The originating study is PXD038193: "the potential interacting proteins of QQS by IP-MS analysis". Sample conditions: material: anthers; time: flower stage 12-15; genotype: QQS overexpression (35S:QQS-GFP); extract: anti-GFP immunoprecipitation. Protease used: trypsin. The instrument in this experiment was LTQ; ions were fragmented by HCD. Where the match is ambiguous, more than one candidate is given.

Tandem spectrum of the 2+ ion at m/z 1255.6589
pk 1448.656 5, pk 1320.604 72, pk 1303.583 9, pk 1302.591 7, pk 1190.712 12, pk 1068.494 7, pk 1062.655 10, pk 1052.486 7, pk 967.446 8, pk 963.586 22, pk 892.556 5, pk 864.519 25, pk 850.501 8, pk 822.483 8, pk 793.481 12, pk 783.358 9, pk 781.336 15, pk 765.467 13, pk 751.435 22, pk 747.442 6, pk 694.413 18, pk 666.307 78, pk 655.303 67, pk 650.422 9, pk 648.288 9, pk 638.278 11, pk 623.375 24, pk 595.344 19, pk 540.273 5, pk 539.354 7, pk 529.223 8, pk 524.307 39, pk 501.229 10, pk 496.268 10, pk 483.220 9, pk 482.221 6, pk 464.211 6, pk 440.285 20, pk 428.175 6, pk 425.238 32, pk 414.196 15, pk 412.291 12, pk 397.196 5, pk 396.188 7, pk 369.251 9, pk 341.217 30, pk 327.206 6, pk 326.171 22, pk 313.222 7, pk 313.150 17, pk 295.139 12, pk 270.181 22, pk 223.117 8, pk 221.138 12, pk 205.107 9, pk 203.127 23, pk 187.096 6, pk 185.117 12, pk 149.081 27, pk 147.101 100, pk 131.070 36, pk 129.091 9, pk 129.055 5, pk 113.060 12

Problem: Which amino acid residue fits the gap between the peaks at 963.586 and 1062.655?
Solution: Observed difference: 99.069. Matching residue: valine (V). Residue mass: 99.068.

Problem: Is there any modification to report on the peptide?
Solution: Nope.

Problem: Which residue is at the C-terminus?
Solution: F, phenylalanine.

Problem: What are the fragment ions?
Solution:
b3: 270.181
internal PSQ-H2O: 295.139
internal PSQ: 313.150
internal PID: 326.171
internal GLVA: 341.217
b4: 369.251
a5: 412.291
internal PSQT: 414.196
internal PIDV: 425.238
internal DPSQ: 428.175
b5: 440.285
y4-H2O: 464.211
y4: 482.221
internal PSQTS: 501.229
internal PIDVV: 524.307
internal PGNTGL: 540.273
internal PIDVVV: 623.375
b7: 650.422
y6: 666.307
b8-H2O: 747.442
y7: 781.336
b9: 864.519
b10: 963.586
y10: 1052.486
b11: 1062.655
b12: 1190.712
y13-H2O: 1302.591
y13-NH3: 1303.583
y13: 1320.604
y14: 1448.656

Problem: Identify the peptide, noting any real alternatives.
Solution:
* VGLVAPIDVVVQPGNTGLDPSQTSF	0.99

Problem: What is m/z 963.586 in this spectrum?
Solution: m/z 963.586 corresponds to b10, i.e. the first 10 residues (VGLVAPIDVV), charge 1+.

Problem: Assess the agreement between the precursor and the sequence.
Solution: That is an error of -1.3 ppm, since the calculated m/z is 1255.6605.